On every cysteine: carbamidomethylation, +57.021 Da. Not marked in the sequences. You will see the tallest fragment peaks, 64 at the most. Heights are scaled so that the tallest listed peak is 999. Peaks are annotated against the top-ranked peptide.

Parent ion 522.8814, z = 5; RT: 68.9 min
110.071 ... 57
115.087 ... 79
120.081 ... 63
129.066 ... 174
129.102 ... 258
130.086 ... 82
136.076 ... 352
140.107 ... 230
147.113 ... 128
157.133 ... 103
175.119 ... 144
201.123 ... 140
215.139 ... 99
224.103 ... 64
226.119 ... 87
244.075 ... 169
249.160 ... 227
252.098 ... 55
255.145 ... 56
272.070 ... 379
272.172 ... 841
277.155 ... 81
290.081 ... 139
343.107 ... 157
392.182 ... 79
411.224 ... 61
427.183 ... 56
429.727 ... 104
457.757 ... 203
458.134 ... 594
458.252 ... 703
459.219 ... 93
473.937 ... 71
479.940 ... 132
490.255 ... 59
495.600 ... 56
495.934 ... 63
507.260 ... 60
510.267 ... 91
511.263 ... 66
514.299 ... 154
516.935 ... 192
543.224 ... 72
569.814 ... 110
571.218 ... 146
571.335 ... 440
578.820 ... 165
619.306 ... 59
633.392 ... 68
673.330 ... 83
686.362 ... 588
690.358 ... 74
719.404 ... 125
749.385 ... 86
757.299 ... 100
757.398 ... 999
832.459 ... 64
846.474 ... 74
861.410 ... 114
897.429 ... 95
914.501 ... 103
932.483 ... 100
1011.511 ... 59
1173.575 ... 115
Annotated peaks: 147.113 (y1), 633.392 (y6), 914.501 (y9), 457.757 (y9 2+), 514.299 (y10 2+), 578.820 (y11 2+), 719.404 (y13 2+), 479.940 (y13 3+), 277.155 (b2), 392.182 (b3), 619.306 (b5), 1173.575 (b10), 129.102 (y1-H2O), 130.086 (y1-NH3), 569.814 (y11-H2O 2+), 249.160 (a2), 411.224 (int(EPK(prop))), 427.183 (int(PEAE)), 110.071 (Imm-H), 136.076 (Imm-Y)
Top hit: IYDLNKPEAEPK(prop)EISGHTSGIKK
Confidence in the match: 40%
Also possible: something unlisted (confidence 60%)
Observed mass: 2609.371 Da

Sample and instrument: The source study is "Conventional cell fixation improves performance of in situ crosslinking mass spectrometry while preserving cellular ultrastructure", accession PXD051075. Species listed for the study: Escherichia coli and Homo sapiens. Experimental condition: strain: A549; material: cells; treatment: no fixation; dose: 1 mM labeling reagent; time: 30 min labeling; medium: Ham's F-12K with 10% FBS. Enzyme: trypsin. Which instrument and fragmentation? Orbitrap Eclipse and HCD.